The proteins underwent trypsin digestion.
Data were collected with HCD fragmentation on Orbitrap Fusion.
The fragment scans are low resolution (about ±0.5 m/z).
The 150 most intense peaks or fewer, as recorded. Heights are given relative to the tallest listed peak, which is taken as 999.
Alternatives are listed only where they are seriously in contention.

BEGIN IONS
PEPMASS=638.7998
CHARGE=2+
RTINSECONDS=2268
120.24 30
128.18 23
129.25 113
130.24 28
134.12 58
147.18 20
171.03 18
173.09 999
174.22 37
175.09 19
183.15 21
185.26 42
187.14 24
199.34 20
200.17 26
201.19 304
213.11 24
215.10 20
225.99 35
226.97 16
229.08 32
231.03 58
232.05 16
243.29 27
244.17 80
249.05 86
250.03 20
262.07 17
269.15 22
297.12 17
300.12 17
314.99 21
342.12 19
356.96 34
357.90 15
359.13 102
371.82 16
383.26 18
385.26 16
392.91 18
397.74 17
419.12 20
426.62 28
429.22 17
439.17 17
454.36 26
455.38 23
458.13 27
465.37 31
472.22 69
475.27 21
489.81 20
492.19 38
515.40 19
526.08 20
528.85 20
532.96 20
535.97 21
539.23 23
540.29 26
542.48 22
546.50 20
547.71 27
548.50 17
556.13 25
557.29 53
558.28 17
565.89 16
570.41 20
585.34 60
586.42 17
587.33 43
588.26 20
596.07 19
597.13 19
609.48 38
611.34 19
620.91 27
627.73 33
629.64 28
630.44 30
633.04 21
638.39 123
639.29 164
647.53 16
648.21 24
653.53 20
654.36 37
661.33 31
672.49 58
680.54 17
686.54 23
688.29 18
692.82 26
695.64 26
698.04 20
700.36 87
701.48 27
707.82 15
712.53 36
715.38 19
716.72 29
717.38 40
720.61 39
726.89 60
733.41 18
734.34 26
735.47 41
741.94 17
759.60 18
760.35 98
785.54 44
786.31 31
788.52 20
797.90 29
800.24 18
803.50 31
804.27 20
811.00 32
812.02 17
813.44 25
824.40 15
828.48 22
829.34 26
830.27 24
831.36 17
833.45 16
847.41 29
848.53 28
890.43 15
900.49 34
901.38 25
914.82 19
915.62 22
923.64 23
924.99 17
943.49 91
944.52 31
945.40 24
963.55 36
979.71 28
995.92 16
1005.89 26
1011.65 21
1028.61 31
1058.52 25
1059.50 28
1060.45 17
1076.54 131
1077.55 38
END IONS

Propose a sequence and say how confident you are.
1. TVLDKDIDQDD	firm, 99%

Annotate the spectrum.
134.12 y1+, 173.09 a2+, 183.15 b2-H2O+, 201.19 b2+, 249.05 y2+, 359.13 y3-H2O+, 492.19 y4+, 557.29 b5+, 558.28 b5+ iso1, 587.33 y5-H2O+, 588.26 y5-H2O+ iso1, 654.36 b6-H2O+, 672.49 b6+, 785.54 b7+, 900.49 b8+, 901.38 b8+ iso1, 963.55 y8+, 1011.65 b9-NH3+, 1028.61 b9+, 1058.52 y9-H2O+, 1076.54 y9+, 1077.55 y9+ iso1

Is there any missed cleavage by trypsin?
1, namely after K5.

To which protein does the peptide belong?
2,3-bisphosphoglycerate-dependent phosphoglycerate mutase (gpmA, A9W5P5), residues 202 to 212.

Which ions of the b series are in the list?
b2, b5, b6, b7, b8 and b9.

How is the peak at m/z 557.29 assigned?
The annotation at m/z 557.29 is b5+, which stands for the first 5 residues (TVLDK), charge 1+.